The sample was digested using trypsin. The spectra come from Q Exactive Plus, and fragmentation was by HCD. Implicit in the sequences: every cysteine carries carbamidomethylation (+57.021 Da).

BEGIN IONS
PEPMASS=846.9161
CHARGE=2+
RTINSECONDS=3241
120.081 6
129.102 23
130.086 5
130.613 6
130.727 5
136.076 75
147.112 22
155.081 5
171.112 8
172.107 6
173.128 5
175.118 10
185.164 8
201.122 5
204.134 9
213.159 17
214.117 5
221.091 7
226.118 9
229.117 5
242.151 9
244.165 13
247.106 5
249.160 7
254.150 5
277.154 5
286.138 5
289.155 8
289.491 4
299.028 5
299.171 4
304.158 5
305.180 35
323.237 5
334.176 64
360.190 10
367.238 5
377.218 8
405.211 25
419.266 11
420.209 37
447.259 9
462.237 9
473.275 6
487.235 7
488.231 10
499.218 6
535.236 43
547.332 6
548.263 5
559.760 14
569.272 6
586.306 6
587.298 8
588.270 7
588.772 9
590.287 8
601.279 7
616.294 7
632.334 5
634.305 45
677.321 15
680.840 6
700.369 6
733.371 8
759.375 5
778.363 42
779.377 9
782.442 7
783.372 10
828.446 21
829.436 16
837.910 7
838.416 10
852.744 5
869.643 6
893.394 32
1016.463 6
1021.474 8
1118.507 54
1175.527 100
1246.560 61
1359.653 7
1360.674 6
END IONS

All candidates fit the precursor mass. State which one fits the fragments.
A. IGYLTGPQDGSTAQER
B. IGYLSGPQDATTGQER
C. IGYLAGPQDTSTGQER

IGYLAGPQDTSTGQER (C). Matching the b and y ions to the spectrum gives 7 for A, 8 for B and 15 for C.

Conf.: secure
Peak identities:
| m/z | ion |
|---|---|
| 175.118 | y1+ |
| 304.158 | y2+ |
| 590.287 | y5+ |
| 677.321 | y6+ |
| 778.363 | y7+ |
| 893.394 | y8+ |
| 1118.507 | y10+ |
| 559.760 | y10++ |
| 1175.527 | y11+ |
| 588.270 | y11++ |
| 1246.560 | y12+ |
| 1359.653 | y13+ |
| 171.112 | b2+ |
| 334.176 | b3+ |
| 447.259 | b4+ |
| 419.266 | a4+ |
| 837.910 | p-H2O++ |
| 155.081 | int. GP |
| 221.091 | int. GY |
| 226.118 | int. PQ |
| 242.151 | int. LAG |
| 249.160 | int. YL-CO |
| 277.154 | int. YL |
| 405.211 | int. GYLA |
| 136.076 | imm(Y) |
| 588.772 | y11++ 13C |
| 838.416 | p-H2O++ 13C |